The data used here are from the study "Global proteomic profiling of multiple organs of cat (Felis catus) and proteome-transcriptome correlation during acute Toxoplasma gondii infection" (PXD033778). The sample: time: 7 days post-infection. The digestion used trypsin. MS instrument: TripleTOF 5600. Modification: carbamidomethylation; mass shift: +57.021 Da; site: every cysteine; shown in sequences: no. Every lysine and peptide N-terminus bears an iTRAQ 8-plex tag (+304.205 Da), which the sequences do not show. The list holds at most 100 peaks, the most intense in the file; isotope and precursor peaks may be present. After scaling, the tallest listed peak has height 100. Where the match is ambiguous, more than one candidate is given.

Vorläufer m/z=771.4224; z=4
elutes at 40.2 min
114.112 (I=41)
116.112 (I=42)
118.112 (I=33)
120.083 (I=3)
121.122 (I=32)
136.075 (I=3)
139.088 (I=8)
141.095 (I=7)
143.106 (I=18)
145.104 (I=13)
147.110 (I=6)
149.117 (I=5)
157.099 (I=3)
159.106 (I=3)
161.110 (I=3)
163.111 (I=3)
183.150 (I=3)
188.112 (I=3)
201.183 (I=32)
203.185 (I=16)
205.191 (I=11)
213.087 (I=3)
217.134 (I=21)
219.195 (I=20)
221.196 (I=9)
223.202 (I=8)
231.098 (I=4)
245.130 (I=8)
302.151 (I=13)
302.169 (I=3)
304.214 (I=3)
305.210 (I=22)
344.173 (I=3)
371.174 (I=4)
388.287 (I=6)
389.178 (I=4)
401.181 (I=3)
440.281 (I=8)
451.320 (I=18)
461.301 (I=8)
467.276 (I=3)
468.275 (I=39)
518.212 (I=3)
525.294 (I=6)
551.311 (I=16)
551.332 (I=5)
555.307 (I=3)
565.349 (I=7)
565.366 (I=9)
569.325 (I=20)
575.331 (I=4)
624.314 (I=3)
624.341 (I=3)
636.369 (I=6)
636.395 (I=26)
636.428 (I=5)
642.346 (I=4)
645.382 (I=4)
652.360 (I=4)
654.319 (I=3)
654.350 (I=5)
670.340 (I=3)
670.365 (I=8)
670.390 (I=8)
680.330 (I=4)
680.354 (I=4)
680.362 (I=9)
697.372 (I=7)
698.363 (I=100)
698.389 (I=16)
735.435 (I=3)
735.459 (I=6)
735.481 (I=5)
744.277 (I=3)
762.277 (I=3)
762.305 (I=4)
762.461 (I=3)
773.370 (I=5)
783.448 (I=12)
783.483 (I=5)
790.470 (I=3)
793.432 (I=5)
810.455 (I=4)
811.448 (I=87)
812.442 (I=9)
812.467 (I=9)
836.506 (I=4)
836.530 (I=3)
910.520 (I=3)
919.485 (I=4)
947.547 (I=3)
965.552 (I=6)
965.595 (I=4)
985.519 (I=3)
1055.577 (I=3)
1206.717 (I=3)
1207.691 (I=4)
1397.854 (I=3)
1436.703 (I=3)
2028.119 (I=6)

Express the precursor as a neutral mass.
Applying (m/z − 1.00728) × 4 yields 3081.660 Da.

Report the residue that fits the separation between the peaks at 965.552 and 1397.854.
Peak-to-peak difference 432.302; matches lysine (K) with an iTRAQ 8-plex tag, residue mass 432.300.

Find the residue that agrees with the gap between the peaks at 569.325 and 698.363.
Peak-to-peak difference 129.038; matches glutamate (E), residue mass 129.043.

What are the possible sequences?
1. YTELPFGSEEDLKETVANK	confident

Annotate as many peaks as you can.
ion	m/z
reporter	114.112
reporter	116.112
reporter	118.112
reporter	121.122
imm(Y)	136.075
internal-TE-H2O	213.087
internal-TE	231.098
internal-PFG	302.151
whole tag	305.210
internal-PFGS	389.178
a1	440.281
y1	451.320
b1	468.275
b2-H2O	551.311
y2	565.366
b2	569.325
y3	636.395
a3	670.365
b3-H2O	680.354
b3	698.363
y4	735.459
internal-KETV	762.461
a4	783.448
b4-H2O	793.432
b4	811.448
y5	836.506
y6-H2O	947.547
y6	965.552
b6	1055.577
y7	1397.854
y13	2028.119

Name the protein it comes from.
Cathepsin S (CTSS, A0ABI7ZVM4), residues 239 to 257.

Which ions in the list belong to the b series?
b1, b2, b3, b4 and b6.

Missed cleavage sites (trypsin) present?
Cleavage was missed after K13, for a total of 1.

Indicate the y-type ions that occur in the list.
y1, y2, y3, y4, y5, y6, y7 and y13.